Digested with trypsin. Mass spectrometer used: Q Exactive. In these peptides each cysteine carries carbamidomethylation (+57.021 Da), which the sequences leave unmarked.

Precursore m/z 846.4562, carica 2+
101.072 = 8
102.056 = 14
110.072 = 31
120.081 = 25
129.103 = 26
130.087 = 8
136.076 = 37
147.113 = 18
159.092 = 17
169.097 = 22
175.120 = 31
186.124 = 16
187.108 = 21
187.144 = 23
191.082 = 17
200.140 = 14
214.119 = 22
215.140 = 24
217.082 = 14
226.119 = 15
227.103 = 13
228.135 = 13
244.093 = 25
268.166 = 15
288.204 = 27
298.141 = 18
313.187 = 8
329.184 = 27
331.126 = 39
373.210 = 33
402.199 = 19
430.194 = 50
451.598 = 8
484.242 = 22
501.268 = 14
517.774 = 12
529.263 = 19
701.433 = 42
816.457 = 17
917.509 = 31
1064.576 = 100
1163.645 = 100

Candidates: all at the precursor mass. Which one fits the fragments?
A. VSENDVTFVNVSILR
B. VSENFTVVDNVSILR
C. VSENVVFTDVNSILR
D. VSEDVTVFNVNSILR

Select C (VSENVVFTDVNSILR).

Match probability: 99%
Annotation:
mz,ion
102.056,Imm-E
120.081,Imm-F
169.097,b2-H2O
175.120,y1
186.124,int NV-CO
187.108,b2
214.119,int NV
217.082,int SE
244.093,int EN
288.204,y2
298.141,b3-H2O
313.187,int NVV
331.126,int SEN
402.199,a4
430.194,b4
501.268,a5
529.263,b5
701.433,y6
816.457,y7
917.509,y8
1064.576,y9
1163.645,y10